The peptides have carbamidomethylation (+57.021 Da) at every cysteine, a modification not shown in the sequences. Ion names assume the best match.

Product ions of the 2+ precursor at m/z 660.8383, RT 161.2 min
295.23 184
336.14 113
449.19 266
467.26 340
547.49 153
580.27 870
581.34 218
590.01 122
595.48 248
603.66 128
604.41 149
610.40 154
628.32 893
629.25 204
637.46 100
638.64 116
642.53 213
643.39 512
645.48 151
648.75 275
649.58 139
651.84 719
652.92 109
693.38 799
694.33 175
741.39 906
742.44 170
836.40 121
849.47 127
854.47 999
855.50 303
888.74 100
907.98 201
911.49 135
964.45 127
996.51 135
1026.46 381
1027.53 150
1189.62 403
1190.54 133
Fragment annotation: 295.23: y2 +YL, 467.26: y4 +GD, 580.27: y5 +L, 693.38: y6 +I, 849.47: y8 +GV, 964.45: y9 +D, 628.32: b7, 741.39: b8 +I, 854.47: b9 +L, 911.49: b10 +G, 1026.46: b11 +D, 1189.62: b12 +Y, 449.19: y4-H2O, 836.40: b9-H2O, 651.84: prec-H2O 2+, 581.34: y5 isotope, 629.25: b7 isotope, 694.33: y6 isotope, 742.44: b8 isotope, 855.50: b9 isotope, 1027.53: b11 isotope, 1190.54: b12 isotope
Matches:
  N[Deamidated]GALDGVILGDYL [highly likely]
Elemental formula: C59H93N13O21
Calculated mass: 1319.6609 Da
Matched intensity: 73%
Bonds covered: 8 of 12
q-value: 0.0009
Precursor neutral mass: 1319.662 Da

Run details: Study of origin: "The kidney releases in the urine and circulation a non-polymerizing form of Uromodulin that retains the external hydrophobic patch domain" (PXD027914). Origin (species): Homo sapiens. Sample details: method: Orbitrap Fusion Lumos, chymotrypsin digest, CID. Digested with chymotrypsin. Spectra were acquired by CID fragmentation. Expect fragment mass errors of up to 0.5 m/z.